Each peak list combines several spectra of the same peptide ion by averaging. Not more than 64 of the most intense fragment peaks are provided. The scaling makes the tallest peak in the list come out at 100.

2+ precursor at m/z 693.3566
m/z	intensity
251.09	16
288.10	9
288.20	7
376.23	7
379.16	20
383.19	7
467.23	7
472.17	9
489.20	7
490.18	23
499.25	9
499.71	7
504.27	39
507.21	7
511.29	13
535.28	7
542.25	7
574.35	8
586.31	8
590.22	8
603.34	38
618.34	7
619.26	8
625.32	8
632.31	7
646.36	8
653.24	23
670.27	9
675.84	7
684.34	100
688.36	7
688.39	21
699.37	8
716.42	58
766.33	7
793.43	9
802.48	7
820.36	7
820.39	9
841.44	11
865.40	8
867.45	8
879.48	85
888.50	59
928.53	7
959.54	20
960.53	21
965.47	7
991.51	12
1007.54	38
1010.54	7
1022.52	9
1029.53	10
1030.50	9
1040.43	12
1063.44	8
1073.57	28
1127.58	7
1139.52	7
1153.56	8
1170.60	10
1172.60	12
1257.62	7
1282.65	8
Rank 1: QSYQYLVESIR
Posterior probability: 0.99
Also possible: none
Mods: none; Molecular formula: C62H96N16O20; Order not fixed by the main ion series: E8-S9, I10-R11
Identified fragments: 288.20 = y2 | 504.27 = y4 | 603.34 = y5 | 716.42 = y6 | 879.48 = y7 | 1007.54 = y8 | 1170.60 = y9 | 1257.62 = y10 | 379.16 = b3 | 507.21 = b4 | 670.27 = b5 | 586.31 = y5-NH3 | 1153.56 = y9-NH3 | 489.20 = b4-H2O | 490.18 = b4-NH3 | 653.24 = b5-NH3 | 766.33 = b6-NH3 | 865.40 = b7-NH3 | 684.34 = parent-H2O++ | 251.09 = internal SY

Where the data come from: The sample was sourced from Zea mays. The peptide ions were fragmented by CID.